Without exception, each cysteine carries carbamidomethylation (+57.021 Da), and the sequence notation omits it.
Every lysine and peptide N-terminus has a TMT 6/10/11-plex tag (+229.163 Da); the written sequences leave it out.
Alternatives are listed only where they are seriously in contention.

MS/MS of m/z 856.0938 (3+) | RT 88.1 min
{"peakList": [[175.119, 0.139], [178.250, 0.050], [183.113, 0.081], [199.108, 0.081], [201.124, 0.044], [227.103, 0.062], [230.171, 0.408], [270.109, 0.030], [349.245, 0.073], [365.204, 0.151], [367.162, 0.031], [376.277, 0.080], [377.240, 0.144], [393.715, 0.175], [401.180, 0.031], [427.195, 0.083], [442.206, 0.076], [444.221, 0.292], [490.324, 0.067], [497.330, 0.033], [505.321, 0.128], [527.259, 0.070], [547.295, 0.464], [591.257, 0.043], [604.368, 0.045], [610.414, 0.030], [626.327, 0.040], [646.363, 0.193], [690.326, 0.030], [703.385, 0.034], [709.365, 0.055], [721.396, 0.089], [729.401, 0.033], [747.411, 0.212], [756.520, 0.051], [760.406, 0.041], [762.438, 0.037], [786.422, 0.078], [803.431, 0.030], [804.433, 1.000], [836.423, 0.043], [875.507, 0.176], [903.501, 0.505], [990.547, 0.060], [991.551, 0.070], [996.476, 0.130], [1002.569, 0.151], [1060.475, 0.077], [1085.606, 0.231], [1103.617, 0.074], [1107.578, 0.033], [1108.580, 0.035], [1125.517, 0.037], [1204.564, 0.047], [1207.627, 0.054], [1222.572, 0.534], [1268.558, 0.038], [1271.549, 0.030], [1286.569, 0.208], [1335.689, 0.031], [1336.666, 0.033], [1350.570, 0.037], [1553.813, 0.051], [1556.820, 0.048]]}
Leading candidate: TTDVTGVVTLPEGTEM(ox)VM(ox)PGDR
P(correct): 99%
Modifications: oxidation on M16 and oxidation on M18
Chemical formula: C104[13C]4H181N26[15N]O40S2
Calculated mass: 2565.2505 Da
Precursor mass error: +3.5 ppm
Share of listed intensity explained: 64%
Cleavages seen: 12 of 21
Protein match: Elongation factor Tu (tuf, B8G1W4)
Protein's organism: Desulfitobacterium hafniense
Order taken from the database: T1-D3, P11-M16, P19-D21
Marked peaks:
y1	175.12
VT-H2O internal	183.11
PE-CO internal	199.11
VT internal	201.12
PE internal	227.10
tag ion	230.17
PGD internal	270.11
y4-NH3	427.20
y4	444.22
y5-CH4SO	527.26
b3	547.30
y5	591.26
y6-CH4SO	626.33
b4	646.36
y6	690.33
b5-H2O	729.40
b5	747.41
b6-H2O	786.42
b6	804.43
a7	875.51
b7	903.50
b8	1002.57
y10-CH4SO	1060.48
b9-H2O	1085.61
b9	1103.62
y12-CH4SO	1286.57
y12	1350.57

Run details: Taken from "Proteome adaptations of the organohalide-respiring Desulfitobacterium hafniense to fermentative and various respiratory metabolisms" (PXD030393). Species of origin: Desulfitobacterium hafniense DCB-2. Sample conditions: strain: DCB-2; material: cells; extract: OFF-Gel peptide fraction; fraction: 01. Digestion of the proteins employed trypsin. Spectra were acquired by HCD fragmentation; the instrument was Orbitrap Fusion Lumos.